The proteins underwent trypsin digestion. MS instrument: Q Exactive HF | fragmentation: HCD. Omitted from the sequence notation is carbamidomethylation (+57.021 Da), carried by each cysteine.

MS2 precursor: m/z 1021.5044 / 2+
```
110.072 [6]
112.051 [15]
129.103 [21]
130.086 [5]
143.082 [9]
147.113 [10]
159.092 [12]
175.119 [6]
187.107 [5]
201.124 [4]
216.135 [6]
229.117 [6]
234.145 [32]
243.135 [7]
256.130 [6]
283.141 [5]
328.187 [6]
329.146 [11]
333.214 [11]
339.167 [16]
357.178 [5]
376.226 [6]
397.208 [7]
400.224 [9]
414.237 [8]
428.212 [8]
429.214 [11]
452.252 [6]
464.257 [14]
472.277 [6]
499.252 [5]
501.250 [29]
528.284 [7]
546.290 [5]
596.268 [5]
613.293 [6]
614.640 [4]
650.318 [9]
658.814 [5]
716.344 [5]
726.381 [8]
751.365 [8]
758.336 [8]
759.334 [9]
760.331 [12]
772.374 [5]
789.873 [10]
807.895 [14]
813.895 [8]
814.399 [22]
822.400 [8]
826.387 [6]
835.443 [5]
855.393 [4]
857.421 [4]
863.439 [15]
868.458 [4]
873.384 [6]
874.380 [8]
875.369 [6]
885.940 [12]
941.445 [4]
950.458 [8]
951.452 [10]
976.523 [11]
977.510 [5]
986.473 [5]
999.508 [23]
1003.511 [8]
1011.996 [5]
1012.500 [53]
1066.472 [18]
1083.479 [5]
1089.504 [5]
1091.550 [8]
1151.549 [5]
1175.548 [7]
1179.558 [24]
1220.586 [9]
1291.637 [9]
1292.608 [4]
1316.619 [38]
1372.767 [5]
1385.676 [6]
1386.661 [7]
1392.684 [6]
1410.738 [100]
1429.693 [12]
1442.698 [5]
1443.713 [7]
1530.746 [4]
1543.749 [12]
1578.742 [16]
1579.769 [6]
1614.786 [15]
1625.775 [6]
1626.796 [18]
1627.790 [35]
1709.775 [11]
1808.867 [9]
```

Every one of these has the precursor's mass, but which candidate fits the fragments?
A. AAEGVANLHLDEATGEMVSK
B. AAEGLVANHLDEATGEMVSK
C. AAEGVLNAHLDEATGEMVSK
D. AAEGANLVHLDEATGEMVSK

Best fit: A
Matched ions (b and y): 37 for A, 29 for B, 32 for C and 29 for D.

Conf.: 90%
Annotated peaks: 147.113 y1, 234.145 y2, 333.214 y3, 464.257 y4, 650.318 y6, 751.365 y7, 822.400 y8, 951.452 y9, 1066.472 y10, 1179.558 y11, 1316.619 y12, 658.814 y12(2+), 1429.693 y13, 1543.749 y14, 772.374 y14(2+), 1614.786 y15, 807.895 y15(2+), 857.421 y16(2+), 885.940 y17(2+), 950.458 y18(2+), 143.082 b2, 329.146 b4, 428.212 b5, 499.252 b6, 613.293 b7, 726.381 b8, 863.439 b9, 976.523 b10, 1091.550 b11, 1220.586 b12, 1291.637 b13, 1392.684 b14, 1578.742 b16, 789.873 b16(2+), 1709.775 b17, 855.393 b17(2+), 1808.867 b18, 129.103 y1-18, 130.086 y1-17, 216.135 y2-18, 941.445 y18-18(2+), 596.268 b7-17, 716.344 b15-18(2+), 835.443 a9, 1012.500 parent-18(2+), 187.107 int VS, 201.124 int LD-28, 229.117 int LD, 357.178 int AEGV, 110.072 imm. H